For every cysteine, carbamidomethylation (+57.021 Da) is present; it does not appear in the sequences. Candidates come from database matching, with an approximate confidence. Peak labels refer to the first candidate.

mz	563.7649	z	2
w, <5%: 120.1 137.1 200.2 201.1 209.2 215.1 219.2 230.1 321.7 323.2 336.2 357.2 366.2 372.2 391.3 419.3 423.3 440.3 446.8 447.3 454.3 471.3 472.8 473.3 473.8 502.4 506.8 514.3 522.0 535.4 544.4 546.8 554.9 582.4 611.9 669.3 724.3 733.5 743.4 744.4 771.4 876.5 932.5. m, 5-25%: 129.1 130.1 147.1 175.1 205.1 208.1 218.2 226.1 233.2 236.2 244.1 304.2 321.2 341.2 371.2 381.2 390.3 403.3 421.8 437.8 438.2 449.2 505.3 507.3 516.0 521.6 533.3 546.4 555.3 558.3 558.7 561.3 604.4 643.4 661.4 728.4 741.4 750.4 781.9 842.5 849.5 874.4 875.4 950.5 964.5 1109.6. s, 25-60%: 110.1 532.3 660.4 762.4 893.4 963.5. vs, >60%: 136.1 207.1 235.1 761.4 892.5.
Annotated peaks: 175.1 [y1 +R] | 304.2 [y2 +E] | 403.3 [y3 +V] | 532.3 [y4 +E] | 660.4 [y5 +Q] | 761.4 [y6 +T] | 381.2 [y6++] | 892.5 [y7 +M] | 446.8 [y7++] | 963.5 [y8 +A] | 235.1 [b2 +YA] | 366.2 [b3 +M] | 724.3 [b6 +TQE] | 514.3 [y4-H2O] | 643.4 [y5-NH3] | 743.4 [y6-H2O] | 744.4 [y6-NH3] | 874.4 [y7-H2O] | 437.8 [y7-H2O++] | 218.2 [b2-NH3] | 449.2 [b4-H2O] | 207.1 [a2] | 533.3 [y4 isotope] | 661.4 [y5 isotope] | 762.4 [y6 isotope] | 893.4 [y7 isotope] | 964.5 [y8 isotope]
Ranked matches: {"YAMTQEVER": "99%"}
Chemical formula: C47H75N13O17S
Calculated monoisotopic mass: 1125.5125 Da
Share of listed intensity explained: 55%
Cleavages seen: 8 of 8
Source protein: Precorrin-3B C17-methyltransferase (Nmar_1752, A9A2X1)
Protein positions: 54-62
Organism: Nitrosopumilus maritimus

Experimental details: Species sampled: Nitrosopumilus maritimus SCM1. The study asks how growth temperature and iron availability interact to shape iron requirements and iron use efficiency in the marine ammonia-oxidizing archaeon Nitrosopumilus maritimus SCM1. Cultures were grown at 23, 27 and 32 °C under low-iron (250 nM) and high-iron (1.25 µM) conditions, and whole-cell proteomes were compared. Mid-exponential cells; proteins extracted by modified bead-beating method, trypsin digested; LC-MS/MS on Dionex nanoLC coupled to Thermo Orbitrap Fusion. Experimental condition: strain: SCM1; material: whole cells; medium: trace metal clean medium with 1 mM ammonia. Enzyme used for proteolysis: trypsin. Mass spectrometer: Orbitrap Fusion. Expect fragment mass errors of up to 0.5 m/z.